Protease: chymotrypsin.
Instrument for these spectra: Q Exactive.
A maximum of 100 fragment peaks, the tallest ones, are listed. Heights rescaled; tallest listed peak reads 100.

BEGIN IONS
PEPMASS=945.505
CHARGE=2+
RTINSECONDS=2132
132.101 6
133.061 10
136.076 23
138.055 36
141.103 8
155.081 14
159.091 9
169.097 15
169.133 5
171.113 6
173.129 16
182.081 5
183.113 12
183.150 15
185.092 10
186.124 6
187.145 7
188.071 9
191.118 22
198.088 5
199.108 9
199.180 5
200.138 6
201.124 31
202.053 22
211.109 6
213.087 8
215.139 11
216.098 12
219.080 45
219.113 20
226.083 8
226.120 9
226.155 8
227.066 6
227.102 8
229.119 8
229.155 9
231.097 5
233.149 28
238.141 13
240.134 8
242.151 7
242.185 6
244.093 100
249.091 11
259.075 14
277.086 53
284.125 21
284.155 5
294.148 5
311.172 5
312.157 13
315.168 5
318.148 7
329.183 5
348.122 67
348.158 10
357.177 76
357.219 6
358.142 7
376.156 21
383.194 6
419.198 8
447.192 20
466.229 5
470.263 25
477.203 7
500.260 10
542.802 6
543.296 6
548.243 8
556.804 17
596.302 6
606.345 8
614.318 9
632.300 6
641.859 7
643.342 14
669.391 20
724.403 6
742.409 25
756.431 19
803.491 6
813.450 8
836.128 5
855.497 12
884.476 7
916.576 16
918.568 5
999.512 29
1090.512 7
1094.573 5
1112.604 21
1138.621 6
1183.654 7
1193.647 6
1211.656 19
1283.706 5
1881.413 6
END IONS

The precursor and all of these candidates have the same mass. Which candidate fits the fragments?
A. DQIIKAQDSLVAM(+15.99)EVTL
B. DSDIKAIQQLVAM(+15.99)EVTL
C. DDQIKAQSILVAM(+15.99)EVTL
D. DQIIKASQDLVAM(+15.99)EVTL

Choice D (DQIIKASQDLVAM(+15.99)EVTL).

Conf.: almost certain, 99%
Labelled peaks: y1 at 132.101, y2-18 at 215.139, a2 at 216.098, b2-18 at 226.083, b2-17 at 227.066, y2 at 233.149, b2 at 244.093, VAM(+15.99) internal at 318.148, a3 at 329.183, AM(+15.99)E internal at 348.122, b3 at 357.177, M(+15.99)EV-18 internal at 358.142, M(+15.99)EV internal at 376.156, VAM(+15.99)E internal at 447.192, b4 at 470.263, M(+15.99)EVT internal at 477.203, b9(2+) at 500.260, b10(2+) at 556.804, b11(2+) at 606.345, b12(2+) at 641.859, b6 at 669.391, b7 at 756.431, b8 at 884.476, b9 at 999.512, b10-18 at 1094.573, b10 at 1112.604, b11-18 at 1193.647, b11 at 1211.656